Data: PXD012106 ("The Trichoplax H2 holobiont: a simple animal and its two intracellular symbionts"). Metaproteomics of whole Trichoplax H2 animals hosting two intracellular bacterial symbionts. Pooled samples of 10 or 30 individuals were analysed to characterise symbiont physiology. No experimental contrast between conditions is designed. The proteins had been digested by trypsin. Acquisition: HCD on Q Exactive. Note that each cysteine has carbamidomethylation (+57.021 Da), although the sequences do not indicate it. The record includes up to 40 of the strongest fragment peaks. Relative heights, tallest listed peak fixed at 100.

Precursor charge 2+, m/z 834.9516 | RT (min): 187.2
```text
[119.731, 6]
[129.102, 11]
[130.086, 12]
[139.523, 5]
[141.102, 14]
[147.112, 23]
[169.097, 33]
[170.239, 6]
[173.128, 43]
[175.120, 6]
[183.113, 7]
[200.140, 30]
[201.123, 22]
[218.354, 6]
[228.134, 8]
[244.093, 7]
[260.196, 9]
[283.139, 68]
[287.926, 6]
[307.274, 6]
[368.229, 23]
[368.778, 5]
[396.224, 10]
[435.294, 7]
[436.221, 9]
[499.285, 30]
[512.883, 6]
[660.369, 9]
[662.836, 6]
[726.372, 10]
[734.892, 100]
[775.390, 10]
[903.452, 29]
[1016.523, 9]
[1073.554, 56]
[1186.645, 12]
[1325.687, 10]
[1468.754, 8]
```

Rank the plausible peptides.
SIPANLGLQDQNSALK - high

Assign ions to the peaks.
y1-18 129.102, y1-17 130.086, int. PA-28 141.102, y1 147.112, int. PA 169.097, a2 173.128, b2-18 183.113, int. NL-28 200.140, b2 201.123, int. NL 228.134, int. QD 244.093, y2 260.196, int. PAN 283.139, int. IPAN 396.224, y6 660.369, y14-17(2+) 726.372, y14(2+) 734.892, y7 775.390, y8 903.452, y9 1016.523, y10 1073.554, y11 1186.645, y14 1468.754

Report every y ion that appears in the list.
y1, y2, y6, y7, y8, y9, y10, y11 and y14.